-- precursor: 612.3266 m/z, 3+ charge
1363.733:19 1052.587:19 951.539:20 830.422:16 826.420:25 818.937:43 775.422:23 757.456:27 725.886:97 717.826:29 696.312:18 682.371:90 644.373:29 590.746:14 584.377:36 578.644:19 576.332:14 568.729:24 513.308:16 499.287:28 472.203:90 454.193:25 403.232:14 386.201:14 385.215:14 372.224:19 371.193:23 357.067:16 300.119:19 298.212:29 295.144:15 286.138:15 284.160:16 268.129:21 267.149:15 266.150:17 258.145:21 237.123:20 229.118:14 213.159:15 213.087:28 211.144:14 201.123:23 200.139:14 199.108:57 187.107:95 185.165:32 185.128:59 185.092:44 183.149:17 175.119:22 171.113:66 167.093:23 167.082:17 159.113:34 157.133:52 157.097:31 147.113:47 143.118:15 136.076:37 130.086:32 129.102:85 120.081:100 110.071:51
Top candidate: TPSVSPDVTH(cam)LLQQQK (confidence 0.90)
Modified residues: carbamidomethylation on H10 | Formula: C79H131N23O27
What each peak is:
- 147.113: y1
- 403.232: y3
- 266.150: y4++
- 644.373: y5
- 757.456: y6
- 951.539: y7
- 1052.587: y8
- 576.332: y9++
- 1363.733: y11
- 682.371: y11++
- 725.886: y12++
- 775.422: y13++
- 818.937: y14++
- 578.644: y15+++
- 199.108: b2
- 286.138: b3
- 129.102: y1-H2O
- 130.086: y1-NH3
- 386.201: y3-NH3
- 268.129: b3-H2O
- 171.113: a2
- 258.145: a3
- 284.160: int(PSV)
- 300.119: int(SPD)
- 371.193: int(PSVS)
- 110.071: H immonium

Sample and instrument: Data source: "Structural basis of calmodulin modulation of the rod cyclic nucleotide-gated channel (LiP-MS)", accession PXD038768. Source species: Bos taurus. Rod outer segments in LiP buffer, calmodulin titration, 5 min proteinase K or water, boiled, deoxycholate, TCEP/iodoacetamide, trypsin/Lys-C, C18 cleanup; Easy-nLC 1200 C18 120 min gradient, Orbitrap Exploris 480, 41-window DIA; pooled DDA for library. Sample conditions: material: rod outer segment membranes. The peptides come from proteins digested with trypsin. The fragmentation method was HCD, and the measurements were made on Orbitrap Exploris 480.